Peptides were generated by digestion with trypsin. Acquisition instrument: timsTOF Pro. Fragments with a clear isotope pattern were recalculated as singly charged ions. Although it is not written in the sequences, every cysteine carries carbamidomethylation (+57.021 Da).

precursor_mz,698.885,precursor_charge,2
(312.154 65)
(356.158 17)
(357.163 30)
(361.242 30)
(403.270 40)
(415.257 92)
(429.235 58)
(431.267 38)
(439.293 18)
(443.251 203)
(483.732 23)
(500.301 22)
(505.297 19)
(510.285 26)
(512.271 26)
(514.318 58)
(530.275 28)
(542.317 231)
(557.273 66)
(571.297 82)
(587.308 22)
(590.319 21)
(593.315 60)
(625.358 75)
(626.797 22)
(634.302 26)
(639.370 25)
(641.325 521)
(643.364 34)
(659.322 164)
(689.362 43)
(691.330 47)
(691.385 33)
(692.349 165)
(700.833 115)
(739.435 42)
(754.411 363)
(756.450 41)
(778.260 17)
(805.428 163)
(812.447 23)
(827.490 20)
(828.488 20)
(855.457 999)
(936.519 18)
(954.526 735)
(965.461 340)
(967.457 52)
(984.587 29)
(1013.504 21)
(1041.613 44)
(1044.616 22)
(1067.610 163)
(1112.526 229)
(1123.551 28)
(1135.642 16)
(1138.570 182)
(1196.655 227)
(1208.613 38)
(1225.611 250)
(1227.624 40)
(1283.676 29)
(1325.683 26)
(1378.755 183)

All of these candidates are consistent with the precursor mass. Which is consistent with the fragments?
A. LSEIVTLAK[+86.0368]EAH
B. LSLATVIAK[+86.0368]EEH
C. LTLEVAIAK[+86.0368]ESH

Candidate A. b and y ions that find a matching peak: 14 for A, 2 for B and 1 for C.

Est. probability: 90%
Annotation:
mz,ion
855.457,y7
954.526,y8
641.325,y5
754.411,y6
542.317,b5
1196.655,y10
443.251,b4
1067.610,y9
415.257,a4
625.358,b6-H2O
312.154,b3-H2O
429.235,int. SEIV
1041.613,b9
756.450,b7
643.364,b6
1283.676,y11
590.319,y10-NH3++
828.488,b8 iso1
827.490,b8
936.519,y8-H2O
356.158,y3